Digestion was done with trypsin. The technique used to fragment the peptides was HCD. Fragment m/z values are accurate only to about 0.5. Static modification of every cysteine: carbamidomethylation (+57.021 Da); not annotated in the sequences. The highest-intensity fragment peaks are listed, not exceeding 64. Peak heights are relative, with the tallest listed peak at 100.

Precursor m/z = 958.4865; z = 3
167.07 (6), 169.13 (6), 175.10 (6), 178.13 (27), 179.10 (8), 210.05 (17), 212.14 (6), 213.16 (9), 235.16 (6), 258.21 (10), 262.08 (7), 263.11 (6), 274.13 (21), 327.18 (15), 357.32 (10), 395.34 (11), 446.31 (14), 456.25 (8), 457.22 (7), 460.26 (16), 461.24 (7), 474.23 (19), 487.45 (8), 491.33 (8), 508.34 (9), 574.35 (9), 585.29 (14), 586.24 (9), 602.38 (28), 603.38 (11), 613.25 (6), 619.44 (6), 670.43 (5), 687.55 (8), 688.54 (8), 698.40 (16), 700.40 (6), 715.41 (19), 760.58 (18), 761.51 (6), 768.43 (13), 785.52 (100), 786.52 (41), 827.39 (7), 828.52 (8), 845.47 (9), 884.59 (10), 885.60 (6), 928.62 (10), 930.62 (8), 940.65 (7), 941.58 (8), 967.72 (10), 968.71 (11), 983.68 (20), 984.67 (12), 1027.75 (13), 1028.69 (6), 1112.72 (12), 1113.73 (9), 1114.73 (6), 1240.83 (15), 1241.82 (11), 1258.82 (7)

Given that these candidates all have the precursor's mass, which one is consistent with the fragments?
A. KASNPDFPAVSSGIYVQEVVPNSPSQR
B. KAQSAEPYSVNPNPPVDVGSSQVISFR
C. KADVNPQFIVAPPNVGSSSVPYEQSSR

The answer is A.

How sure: 99%
Annotation:
y4	487.45
y5	574.35
y6	688.54
b7	760.58
b7 iso1	761.51
y7	785.52
y7 iso1	786.52
y8	884.59
y8 iso1	885.60
b9	928.62
y9	983.68
y9 iso1	984.67
b10	1027.75
b10 iso1	1028.69
y10	1112.72
y10 iso1	1113.73
b11	1114.73
y11	1240.83
y11 iso1	1241.82
b13	1258.82